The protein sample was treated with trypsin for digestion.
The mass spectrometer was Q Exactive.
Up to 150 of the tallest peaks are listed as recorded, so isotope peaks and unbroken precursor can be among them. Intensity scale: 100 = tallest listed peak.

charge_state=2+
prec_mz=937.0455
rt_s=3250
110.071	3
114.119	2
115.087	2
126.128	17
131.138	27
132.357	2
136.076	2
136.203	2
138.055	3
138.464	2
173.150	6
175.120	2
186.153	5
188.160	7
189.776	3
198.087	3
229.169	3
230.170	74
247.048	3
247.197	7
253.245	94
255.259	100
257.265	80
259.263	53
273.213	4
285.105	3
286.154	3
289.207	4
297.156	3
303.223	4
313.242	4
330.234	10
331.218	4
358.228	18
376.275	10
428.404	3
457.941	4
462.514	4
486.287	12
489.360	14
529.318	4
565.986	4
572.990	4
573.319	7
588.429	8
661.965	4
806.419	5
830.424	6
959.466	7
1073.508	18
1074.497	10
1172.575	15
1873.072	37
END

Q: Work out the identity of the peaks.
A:
mz,ion
489.360,y2
588.429,y3
358.228,b1
486.287,b2
573.319,b3
830.424,b5
959.466,b6
1073.508,b7
1172.575,b8
330.234,a1
1873.072,parent
230.170,whole tag
126.128,reporter
131.138,reporter

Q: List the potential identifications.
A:
1) (tmt)-QQSQEENVIVK(tmt)L	near certain, 99%

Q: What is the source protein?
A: Vicilin (P13918, Pisum sativum), residues 216 to 227 (shared; other genes: 5).